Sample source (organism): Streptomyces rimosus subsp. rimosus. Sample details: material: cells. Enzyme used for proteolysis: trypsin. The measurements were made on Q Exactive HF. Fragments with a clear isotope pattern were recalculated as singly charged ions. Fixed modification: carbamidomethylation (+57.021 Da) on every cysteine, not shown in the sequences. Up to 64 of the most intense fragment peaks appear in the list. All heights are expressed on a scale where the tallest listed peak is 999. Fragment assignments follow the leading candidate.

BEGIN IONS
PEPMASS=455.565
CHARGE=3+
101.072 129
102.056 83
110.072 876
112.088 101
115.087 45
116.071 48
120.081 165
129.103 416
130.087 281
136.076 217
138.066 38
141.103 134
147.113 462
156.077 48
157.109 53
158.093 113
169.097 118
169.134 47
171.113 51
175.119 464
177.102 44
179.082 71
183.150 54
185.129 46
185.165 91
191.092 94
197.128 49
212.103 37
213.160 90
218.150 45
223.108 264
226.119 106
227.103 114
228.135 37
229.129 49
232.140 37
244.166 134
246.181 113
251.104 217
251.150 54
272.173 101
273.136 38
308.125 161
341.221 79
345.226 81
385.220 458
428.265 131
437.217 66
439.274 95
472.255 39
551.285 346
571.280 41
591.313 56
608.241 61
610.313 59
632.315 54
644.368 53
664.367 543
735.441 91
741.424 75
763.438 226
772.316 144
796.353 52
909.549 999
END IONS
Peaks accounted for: 147.113 y1 +K; 218.150 y2 +A; 571.280 b5; 129.103 y1-H2O; 130.087 y1-NH3; 591.313 y5-H2O; 102.056 imm(E); 112.088 imm(R-NH3); 136.076 imm(Y)
Top candidate: RTPSENADYLAK (fairly confident, 90%)
PTMs: none; Chemical formula: C58H93N17O21; Theoretical neutral mass: 1363.6732 Da; Explained intensity: 18%; Cleavages seen: 3 of 11; Protein's organism: Streptomyces rimosus; Measured neutral mass: 1363.673 Da; Order taken from the database: R1-E5, N6-L10